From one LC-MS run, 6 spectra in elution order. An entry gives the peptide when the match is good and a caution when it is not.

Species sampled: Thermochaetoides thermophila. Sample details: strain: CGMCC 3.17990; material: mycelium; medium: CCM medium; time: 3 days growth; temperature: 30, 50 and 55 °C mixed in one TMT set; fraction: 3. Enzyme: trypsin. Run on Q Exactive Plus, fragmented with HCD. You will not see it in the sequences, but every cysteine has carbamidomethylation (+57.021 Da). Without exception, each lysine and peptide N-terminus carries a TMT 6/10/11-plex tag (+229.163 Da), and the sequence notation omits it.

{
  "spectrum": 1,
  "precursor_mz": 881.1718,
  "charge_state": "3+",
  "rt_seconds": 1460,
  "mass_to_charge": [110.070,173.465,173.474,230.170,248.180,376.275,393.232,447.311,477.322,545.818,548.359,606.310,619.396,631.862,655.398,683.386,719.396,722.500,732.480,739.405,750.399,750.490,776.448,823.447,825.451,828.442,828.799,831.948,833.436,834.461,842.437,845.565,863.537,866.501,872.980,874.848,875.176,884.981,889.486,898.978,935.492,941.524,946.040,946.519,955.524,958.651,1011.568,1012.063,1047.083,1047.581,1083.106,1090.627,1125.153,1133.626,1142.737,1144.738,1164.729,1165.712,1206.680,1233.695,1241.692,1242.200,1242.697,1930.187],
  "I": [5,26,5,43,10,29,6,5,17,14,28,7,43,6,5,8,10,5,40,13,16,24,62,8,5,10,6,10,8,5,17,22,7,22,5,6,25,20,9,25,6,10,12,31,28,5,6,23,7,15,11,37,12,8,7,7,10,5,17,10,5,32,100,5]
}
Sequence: unassigned

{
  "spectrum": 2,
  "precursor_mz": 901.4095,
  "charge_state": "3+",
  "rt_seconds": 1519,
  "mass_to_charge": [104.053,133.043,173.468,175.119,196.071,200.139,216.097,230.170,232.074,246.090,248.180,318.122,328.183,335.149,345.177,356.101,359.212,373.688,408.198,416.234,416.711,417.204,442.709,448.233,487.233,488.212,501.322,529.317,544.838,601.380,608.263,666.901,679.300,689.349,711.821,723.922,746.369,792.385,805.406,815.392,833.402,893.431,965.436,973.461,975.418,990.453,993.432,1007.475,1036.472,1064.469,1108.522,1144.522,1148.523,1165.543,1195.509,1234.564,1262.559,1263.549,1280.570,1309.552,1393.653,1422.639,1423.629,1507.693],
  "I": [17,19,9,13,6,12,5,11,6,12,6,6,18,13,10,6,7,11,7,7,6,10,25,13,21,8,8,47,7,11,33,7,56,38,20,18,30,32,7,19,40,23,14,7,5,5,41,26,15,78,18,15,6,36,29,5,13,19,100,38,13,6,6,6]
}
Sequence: EGICGSCAMNIN(deam)GTNTLACLCR, 90%
Formula: C103[13C]4H181N32[15N]O38S5; Precursor error: +4.2 ppm; From protein: Succinate dehydrogenase [ubiquinone] iron-sulfur subunit, mitochondrial (CTHT_0054850, G0SBU7); Protein's organism: Chaetomium thermophilum
Peak labels: {"104.053": "Imm-M", "133.043": "Imm-C(cam)", "175.119": "y1", "216.097": "int TN", "230.170": "whole tag", "232.074": "int CA", "246.090": "int MN", "318.122": "y2-NH3", "335.149": "y2", "359.212": "b1", "416.234": "b2", "448.233": "y3", "501.322": "a3", "529.317": "b3", "608.263": "y4", "679.300": "y5", "689.349": "b4", "746.369": "b5", "792.385": "y6", "805.406": "a6", "815.392": "b6-H2O", "833.402": "b6", "893.431": "y7", "965.436": "a7", "975.418": "b7-H2O", "990.453": "y8-NH3", "993.432": "b7", "1007.475": "y8", "1036.472": "a8", "1064.469": "b8", "1108.522": "y9", "1148.523": "y10-NH3", "1165.543": "y10", "1195.509": "b9", "1262.559": "y11-H2O", "1263.549": "y11-NH3", "1280.570": "y11", "1309.552": "b10", "1393.653": "y12", "1422.639": "b11", "1507.693": "y13"}

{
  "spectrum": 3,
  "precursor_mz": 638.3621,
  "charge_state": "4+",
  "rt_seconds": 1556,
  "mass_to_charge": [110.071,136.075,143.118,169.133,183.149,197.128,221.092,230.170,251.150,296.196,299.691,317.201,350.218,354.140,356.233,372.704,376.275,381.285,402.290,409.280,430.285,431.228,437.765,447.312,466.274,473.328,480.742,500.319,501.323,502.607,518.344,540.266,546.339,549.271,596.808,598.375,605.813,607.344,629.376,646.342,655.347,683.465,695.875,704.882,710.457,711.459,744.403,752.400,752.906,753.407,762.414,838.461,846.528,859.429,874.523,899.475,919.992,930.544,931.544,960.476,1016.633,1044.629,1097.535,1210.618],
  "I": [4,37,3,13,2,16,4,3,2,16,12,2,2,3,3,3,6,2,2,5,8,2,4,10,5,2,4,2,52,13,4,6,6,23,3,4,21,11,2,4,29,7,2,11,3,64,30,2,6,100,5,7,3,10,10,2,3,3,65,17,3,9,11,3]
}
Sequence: SIAPLYGIPVVLHTDHCAK selected as M+1, 99%
Formula: C111[13C]8H191N27[15N]2O30S; From protein: Fructose-bisphosphate aldolase (CTHT_0050360, G0SD09); Protein's organism: Chaetomium thermophilum
Peak labels: {"110.071": "Imm-H", "136.075": "Imm-Y", "169.133": "int PV-CO", "197.128": "int PV", "221.092": "int YG", "230.170": "whole tag", "251.150": "int LH", "296.196": "int PVV", "317.201": "b1", "350.218": "int VLH", "354.140": "int HTD", "372.704": "y4^2+", "376.275": "y1", "402.290": "a2", "409.280": "int IPVV", "430.285": "b2", "431.228": "int PLYG", "447.312": "y2", "473.328": "a3", "480.742": "y6^2+", "501.323": "b3", "502.607": "y11^3+", "540.266": "y7-H2O^2+", "546.339": "int PVVLH", "549.271": "y7^2+", "596.808": "y8-H2O^2+", "598.375": "b4", "605.813": "y8^2+", "607.344": "y3", "646.342": "y9-H2O^2+", "655.347": "y9^2+", "683.465": "a5", "695.875": "y10-H2O^2+", "704.882": "y10^2+", "711.459": "b5", "744.403": "y4", "753.407": "y11^2+", "838.461": "y13^2+", "846.528": "a6", "859.429": "y5", "874.523": "b6", "919.992": "y14^2+", "931.544": "b7", "960.476": "y6", "1016.633": "a8", "1044.629": "b8", "1097.535": "y7", "1210.618": "y8"}

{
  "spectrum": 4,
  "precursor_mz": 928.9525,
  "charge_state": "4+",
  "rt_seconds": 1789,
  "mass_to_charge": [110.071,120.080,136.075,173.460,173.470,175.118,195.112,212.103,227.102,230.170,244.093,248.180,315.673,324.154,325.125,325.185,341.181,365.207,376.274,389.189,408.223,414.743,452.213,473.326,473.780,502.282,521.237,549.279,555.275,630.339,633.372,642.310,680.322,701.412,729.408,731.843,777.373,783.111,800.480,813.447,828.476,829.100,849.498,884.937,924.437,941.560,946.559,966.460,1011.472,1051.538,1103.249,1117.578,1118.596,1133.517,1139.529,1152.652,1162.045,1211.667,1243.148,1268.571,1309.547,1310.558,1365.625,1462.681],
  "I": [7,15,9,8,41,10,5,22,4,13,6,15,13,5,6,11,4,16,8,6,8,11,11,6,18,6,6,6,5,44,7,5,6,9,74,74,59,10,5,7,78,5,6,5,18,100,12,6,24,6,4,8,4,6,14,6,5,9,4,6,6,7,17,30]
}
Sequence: GNTQVVLPNLTESYSSSQDPPEQSFPMCTIR selected as M+1, 98%
Formula: C156[13C]4H252N41[15N]O55S2; From protein: peptidylprolyl isomerase (CTHT_0030680, G0S447); Protein's organism: Chaetomium thermophilum
Peak labels: {"120.080": "Imm-F", "136.075": "Imm-Y", "175.118": "y1", "195.112": "int PP", "212.103": "int PN", "227.102": "int PE", "230.170": "whole tag", "244.093": "int QD", "324.154": "int PPE", "325.185": "int LPN", "389.189": "y6^2+", "452.213": "int PPEQ", "502.282": "b3", "549.279": "y4", "555.275": "int PNLTE", "630.339": "b4", "642.310": "int PNLTES", "680.322": "y5", "701.412": "a5", "729.408": "b5", "731.843": "y12^2+", "777.373": "y6", "800.480": "a6", "828.476": "b6", "924.437": "y7", "941.560": "b7", "1011.472": "y8", "1139.529": "y9", "1152.652": "b9", "1268.571": "y10", "1365.625": "y11", "1462.681": "y12"}

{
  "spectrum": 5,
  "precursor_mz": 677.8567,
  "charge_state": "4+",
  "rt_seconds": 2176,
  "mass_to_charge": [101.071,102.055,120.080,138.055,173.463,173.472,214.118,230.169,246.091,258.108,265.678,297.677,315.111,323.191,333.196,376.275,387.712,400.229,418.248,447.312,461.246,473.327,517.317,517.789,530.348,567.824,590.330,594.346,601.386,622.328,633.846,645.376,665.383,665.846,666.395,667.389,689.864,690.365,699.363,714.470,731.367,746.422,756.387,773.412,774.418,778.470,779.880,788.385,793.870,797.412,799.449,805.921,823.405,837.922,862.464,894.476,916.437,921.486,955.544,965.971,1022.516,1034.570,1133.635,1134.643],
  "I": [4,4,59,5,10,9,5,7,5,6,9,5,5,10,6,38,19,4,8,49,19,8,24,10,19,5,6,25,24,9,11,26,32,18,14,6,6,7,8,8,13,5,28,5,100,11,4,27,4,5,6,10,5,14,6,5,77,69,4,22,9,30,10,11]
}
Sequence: STVQEFLVNMSASADVLAM(ox)AK, carrying a sodium ion in place of a proton (+21.982 Da) at an undetermined site, 90%
From protein: Cytochrome b-c1 complex subunit Rieske, mitochondrial (CTHT_0036520, G0S7E0); Protein's organism: Chaetomium thermophilum
Peak labels: {"101.071": "Imm-Q", "102.055": "Imm-E", "120.080": "Imm-F", "214.118": "int VN", "230.169": "whole tag", "246.091": "int NM", "258.108": "int QE", "265.678": "y3-CH4SO^2+", "297.677": "y3^2+", "333.196": "y4^2+", "376.275": "y1", "418.248": "b2", "447.312": "y2", "517.317": "b3", "530.348": "y3-CH4SO", "590.330": "y10-CH4SO^2+", "594.346": "y3", "601.386": "y4-CH4SO", "622.328": "y10^2+", "633.846": "y11-CH4SO^2+", "645.376": "b4", "665.383": "y4", "665.846": "y11^2+", "699.363": "y12-CH4SO^2+", "714.470": "y5-CH4SO", "731.367": "y12^2+", "746.422": "a5", "756.387": "y13-CH4SO^2+", "774.418": "b5", "778.470": "y5", "779.880": "y13-NH3^2+", "788.385": "y13^2+", "805.921": "y14-CH4SO^2+", "837.922": "y14^2+", "921.486": "b6", "1034.570": "b7", "1133.635": "b8", "1134.643": "b8 M+1"}

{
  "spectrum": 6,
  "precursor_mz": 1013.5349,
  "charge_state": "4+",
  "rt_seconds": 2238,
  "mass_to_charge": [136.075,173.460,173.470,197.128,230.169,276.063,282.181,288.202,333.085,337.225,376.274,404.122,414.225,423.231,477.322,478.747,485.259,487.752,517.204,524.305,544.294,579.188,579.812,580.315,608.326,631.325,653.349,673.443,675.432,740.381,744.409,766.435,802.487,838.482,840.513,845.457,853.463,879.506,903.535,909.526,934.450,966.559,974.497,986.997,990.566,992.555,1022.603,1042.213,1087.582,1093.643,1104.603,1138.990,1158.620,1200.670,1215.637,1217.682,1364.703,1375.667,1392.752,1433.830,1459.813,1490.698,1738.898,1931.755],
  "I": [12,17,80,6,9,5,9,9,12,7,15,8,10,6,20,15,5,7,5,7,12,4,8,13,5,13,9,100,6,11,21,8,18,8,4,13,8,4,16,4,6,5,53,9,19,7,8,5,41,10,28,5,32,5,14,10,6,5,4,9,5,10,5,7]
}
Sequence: NTGEITELAGCDYLTISPALLEELLNSTEPVTK selected as M+1, 99%
Formula: C172[13C]8H295N39[15N]2O61S; From protein: Transaldolase (CTHT_0013420, G0S1F6); Protein's organism: Chaetomium thermophilum
Peak labels: {"136.075": "Imm-Y", "197.128": "int PV", "230.169": "whole tag", "276.063": "int CD", "282.181": "int PAL", "333.085": "int GCD", "337.225": "y4^2+", "376.274": "y1", "404.122": "int AGCD", "477.322": "y2", "485.259": "b3-NH3", "524.305": "int PALLE", "544.294": "y8-NH3^2+", "631.325": "b4", "653.349": "int PALLEE", "673.443": "y4", "744.409": "b5", "802.487": "y5", "845.457": "b6", "903.535": "y6", "974.497": "b7", "990.566": "y7", "1087.582": "b8", "1104.603": "y8", "1158.620": "b9", "1200.670": "y9-NH3", "1215.637": "b10", "1217.682": "y9", "1375.667": "b11", "1459.813": "y11", "1490.698": "b12"}